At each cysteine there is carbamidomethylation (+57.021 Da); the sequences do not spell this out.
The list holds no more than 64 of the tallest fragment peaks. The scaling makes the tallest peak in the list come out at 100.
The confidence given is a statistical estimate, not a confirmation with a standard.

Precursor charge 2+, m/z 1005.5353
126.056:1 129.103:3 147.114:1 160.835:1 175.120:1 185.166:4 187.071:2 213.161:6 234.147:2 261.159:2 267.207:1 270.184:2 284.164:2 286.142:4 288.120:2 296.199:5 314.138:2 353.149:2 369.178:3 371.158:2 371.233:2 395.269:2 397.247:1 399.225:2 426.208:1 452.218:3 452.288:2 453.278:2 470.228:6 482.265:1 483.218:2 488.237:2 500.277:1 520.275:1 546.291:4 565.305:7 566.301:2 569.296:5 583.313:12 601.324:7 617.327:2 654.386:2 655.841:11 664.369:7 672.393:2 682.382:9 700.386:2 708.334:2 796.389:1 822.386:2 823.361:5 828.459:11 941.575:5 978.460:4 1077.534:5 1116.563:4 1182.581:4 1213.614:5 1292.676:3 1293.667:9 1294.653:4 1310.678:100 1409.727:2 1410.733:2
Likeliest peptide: LVGETTVPPSSNPQNGVVSK, confident
Calculated monoisotopic mass: 2009.0429 Da
Precursor error: +6.5 ppm
Precursor neutral mass: 2009.056 Da
Residues whose order the peaks leave open: L1-V2, S10-N12, P13-V18
Peak labels:
- y1+ +K, 147.114
- y2+ +S, 234.147
- y8+, 828.459
- y11+ +SSN, 1116.563
- y12+ +P, 1213.614
- y13+ +P, 1310.678
- y13++, 655.841
- y14+ +V, 1409.727
- b2+ +LV, 213.161
- b3+ +G, 270.184
- b4+ +E, 399.225
- b5+ +T, 500.277
- b6+ +T, 601.324
- b7+ +V, 700.386
- b12+, 1182.581
- y1-H2O+, 129.103
- y13-H2O+, 1292.676
- y13-NH3+, 1293.667
- b5-H2O+, 482.265
- b6-H2O+, 583.313
- b7-H2O+, 682.382
- a2+, 185.166
- a4+, 371.233
- a7+, 672.393
- internal-GE, 187.071
- internal-VGE, 286.142
- internal-GET, 288.120
- internal-PPSS, 369.178
- internal-PPSSN, 483.218
- y14+ isotope, 1410.733

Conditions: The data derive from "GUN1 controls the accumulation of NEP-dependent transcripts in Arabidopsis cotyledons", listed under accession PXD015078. The material is from Arabidopsis thaliana. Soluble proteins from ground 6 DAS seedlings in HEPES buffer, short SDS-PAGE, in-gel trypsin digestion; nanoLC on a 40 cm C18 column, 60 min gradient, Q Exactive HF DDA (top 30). Sample details: strain: Col-0; genotype: wild type; material: seedlings (cotyledons); treatment: lincomycin; time: 6 days after sowing; extract: soluble protein fraction. Enzyme used for proteolysis: trypsin.